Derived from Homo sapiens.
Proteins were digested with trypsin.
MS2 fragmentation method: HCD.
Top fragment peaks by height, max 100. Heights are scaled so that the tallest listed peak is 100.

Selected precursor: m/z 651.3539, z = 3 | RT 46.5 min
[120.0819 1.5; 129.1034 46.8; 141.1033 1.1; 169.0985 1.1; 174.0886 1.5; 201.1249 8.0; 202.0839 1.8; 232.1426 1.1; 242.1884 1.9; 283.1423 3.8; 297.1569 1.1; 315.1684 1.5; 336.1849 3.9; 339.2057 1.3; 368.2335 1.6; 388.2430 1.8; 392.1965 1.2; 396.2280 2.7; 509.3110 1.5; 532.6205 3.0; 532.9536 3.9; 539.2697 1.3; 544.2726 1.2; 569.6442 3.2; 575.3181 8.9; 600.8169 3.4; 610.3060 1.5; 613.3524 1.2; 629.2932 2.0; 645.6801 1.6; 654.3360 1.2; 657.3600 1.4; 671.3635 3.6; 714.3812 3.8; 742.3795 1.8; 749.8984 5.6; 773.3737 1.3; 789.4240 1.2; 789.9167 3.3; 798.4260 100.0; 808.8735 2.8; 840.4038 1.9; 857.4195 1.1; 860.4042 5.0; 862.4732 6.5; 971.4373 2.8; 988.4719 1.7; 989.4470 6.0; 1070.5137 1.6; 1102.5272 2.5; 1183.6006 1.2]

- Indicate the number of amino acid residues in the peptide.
  18 residues long.

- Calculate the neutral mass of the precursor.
  The expression (m/z − 1.00728) × 3 evaluates to 1951.040 Da.

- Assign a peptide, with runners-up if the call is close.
  1) DLKPANILVMGEGPERGR, secure

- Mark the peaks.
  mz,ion
141.1033,internal-PA-CO
169.0985,internal-PA
201.1249,a2
232.1426,y2
242.1884,internal-LK
283.1423,internal-PAN
336.1849,y6²⁺
339.2057,b3-H2O
388.2430,y3
392.1965,y7-NH3²⁺
396.2280,internal-PANI
509.3110,internal-PANIL
532.6205,y15³⁺
532.9536,y15³⁺ M+1
544.2726,y10²⁺
575.3181,y16³⁺
600.8169,y11²⁺
645.6801,precursor-NH3³⁺
654.3360,y6-NH3
657.3600,y12²⁺
671.3635,y6
714.3812,y13²⁺
749.8984,y14²⁺
789.4240,y15-H2O²⁺
789.9167,y15-NH3²⁺
798.4260,y15²⁺
840.4038,y8-NH3
862.4732,y16²⁺
971.4373,y9-NH3
988.4719,y9
1070.5137,y10-NH3
1183.6006,y11-NH3